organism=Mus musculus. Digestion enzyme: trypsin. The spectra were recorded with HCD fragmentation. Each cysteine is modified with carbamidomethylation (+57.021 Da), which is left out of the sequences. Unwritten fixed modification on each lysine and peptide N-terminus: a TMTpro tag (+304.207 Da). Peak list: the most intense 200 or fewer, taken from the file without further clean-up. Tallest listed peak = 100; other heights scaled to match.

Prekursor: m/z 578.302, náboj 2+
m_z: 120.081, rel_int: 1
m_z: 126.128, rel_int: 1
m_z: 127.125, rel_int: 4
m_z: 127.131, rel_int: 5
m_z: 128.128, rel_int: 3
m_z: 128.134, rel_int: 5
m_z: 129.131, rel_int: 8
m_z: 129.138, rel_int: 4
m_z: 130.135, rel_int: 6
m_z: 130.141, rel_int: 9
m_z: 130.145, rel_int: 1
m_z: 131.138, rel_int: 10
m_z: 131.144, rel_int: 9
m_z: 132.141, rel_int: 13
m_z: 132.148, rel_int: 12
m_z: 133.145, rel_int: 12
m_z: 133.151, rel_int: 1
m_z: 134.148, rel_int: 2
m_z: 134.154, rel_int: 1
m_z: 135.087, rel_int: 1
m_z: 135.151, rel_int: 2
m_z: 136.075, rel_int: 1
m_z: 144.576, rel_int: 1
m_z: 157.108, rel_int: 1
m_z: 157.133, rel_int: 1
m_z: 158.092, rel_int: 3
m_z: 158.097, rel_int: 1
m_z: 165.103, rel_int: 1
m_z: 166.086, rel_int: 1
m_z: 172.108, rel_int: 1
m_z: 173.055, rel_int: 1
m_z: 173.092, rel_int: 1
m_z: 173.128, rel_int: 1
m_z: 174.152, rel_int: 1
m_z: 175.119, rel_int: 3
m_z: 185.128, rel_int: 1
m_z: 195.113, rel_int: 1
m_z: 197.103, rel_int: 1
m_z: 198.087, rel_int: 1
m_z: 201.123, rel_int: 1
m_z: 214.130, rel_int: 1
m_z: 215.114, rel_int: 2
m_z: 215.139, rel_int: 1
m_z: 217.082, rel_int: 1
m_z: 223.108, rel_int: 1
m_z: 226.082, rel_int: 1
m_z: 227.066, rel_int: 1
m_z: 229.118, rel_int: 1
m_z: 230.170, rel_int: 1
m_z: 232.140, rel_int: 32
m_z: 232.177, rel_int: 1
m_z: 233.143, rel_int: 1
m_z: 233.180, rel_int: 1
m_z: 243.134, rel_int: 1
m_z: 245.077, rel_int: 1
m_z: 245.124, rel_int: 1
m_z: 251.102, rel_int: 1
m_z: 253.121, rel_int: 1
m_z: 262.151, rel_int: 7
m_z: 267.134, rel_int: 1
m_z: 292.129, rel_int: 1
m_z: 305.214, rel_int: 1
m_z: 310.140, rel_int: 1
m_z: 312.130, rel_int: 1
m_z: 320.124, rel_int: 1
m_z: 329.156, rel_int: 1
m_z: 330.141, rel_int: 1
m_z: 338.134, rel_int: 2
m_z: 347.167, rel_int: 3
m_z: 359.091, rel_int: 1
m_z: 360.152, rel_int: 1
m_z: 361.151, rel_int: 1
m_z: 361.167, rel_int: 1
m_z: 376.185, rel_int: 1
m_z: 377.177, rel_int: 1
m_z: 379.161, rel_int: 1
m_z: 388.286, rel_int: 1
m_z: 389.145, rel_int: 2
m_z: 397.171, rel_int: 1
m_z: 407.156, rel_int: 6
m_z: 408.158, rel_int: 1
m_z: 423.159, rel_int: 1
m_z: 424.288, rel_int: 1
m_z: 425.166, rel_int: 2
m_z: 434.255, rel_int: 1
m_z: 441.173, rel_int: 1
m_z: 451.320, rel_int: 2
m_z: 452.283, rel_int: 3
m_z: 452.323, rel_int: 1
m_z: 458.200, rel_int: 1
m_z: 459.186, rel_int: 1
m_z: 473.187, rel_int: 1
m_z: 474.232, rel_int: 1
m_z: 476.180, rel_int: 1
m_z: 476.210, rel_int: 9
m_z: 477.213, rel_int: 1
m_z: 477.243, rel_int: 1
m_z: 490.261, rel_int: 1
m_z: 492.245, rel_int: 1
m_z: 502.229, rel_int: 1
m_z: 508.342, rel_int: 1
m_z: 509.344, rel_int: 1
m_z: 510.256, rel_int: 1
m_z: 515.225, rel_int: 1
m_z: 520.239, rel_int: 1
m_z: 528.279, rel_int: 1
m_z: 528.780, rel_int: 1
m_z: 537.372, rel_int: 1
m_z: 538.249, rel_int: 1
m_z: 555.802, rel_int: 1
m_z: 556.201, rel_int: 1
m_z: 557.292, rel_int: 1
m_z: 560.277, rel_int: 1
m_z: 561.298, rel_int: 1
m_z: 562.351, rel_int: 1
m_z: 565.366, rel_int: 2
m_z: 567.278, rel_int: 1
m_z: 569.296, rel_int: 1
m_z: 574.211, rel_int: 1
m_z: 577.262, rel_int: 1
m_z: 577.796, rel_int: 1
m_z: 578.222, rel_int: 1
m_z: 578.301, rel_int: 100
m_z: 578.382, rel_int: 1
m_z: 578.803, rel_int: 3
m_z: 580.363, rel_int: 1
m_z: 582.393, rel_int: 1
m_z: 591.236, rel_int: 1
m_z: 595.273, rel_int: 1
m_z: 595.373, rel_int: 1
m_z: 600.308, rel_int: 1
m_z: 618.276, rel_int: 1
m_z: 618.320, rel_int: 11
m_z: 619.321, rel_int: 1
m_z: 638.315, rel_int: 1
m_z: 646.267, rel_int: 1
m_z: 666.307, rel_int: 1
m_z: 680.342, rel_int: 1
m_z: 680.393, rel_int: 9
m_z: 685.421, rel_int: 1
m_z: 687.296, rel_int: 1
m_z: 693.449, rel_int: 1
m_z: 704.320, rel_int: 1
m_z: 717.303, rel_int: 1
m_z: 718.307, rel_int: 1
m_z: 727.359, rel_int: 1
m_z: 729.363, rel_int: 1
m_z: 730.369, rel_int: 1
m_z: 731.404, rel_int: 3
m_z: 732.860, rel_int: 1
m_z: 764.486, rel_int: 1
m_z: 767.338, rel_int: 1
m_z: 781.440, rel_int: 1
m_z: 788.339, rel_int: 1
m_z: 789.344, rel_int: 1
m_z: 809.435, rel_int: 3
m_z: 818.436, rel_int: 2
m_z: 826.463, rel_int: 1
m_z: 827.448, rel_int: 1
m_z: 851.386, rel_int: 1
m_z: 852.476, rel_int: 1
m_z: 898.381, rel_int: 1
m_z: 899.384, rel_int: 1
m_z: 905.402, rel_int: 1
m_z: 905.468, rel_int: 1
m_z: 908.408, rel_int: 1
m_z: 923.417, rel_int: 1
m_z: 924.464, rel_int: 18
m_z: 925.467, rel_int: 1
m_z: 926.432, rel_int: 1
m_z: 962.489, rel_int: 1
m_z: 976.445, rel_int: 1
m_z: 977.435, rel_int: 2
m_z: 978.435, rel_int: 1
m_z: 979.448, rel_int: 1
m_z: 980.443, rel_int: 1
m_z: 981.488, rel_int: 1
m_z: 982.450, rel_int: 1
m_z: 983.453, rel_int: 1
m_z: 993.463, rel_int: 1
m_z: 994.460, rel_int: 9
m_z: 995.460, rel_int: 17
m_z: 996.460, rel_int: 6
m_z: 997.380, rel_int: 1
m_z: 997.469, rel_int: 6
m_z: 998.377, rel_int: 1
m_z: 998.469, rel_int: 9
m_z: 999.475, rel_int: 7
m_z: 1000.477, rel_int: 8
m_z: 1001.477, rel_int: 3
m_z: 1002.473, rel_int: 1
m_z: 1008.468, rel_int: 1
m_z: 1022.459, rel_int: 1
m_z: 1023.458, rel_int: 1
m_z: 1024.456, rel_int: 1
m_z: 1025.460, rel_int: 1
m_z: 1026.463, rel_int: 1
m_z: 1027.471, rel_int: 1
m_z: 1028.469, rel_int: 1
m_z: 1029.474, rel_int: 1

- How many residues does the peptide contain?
  It has 7 residues.

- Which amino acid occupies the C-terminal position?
  R (arginine).

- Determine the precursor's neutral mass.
  1154.589 Da, which is the difference m/z − 1.00728 multiplied by 2.

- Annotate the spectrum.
  175.119: y1 +R | 232.140: y2 +G | 347.167: y3 +D | 476.210: y4 +E | 591.236: y5 +D | 704.320: y6 +L | 452.283: b1 +F | 565.366: b2 +L | 680.393: b3 +D | 809.435: b4 +E | 924.464: b5 +D | 981.488: b6 +G | 157.108: y1-18 | 158.092: y1-17 | 214.130: y2-18 | 215.114: y2-17 | 329.156: y3-18 | 330.141: y3-17 | 458.200: y4-18 | 459.186: y4-17 | 574.211: y5-17 | 687.296: y6-17 | 424.288: a1 | 537.372: a2 | 781.440: a4 | 569.296: p-18^2+ | 578.301: p^2+ | 173.055: int. DG | 201.123: int. LD-28 | 217.082: int. DE-28 | 227.066: int. DE-18 | 229.118: int. LD | 245.077: int. DE | 473.187: int. LDED | 120.081: F immonium | 305.214: cleaved tag | 126.128: reporter ion | 127.125: reporter ion | 127.131: reporter ion | 128.128: reporter ion | 128.134: reporter ion | 129.131: reporter ion | 129.138: reporter ion | 130.135: reporter ion | 130.141: reporter ion | 130.145: reporter ion | 131.138: reporter ion | 131.144: reporter ion | 132.141: reporter ion | 132.148: reporter ion | 133.145: reporter ion | 133.151: reporter ion | 134.148: reporter ion | 134.154: reporter ion | 135.151: reporter ion | 233.143: y2 13C | 477.213: y4 13C | 578.803: p^2+ 13C | 925.467: b5 13C

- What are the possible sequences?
  FLDEDGR
Estimated confidence: 99%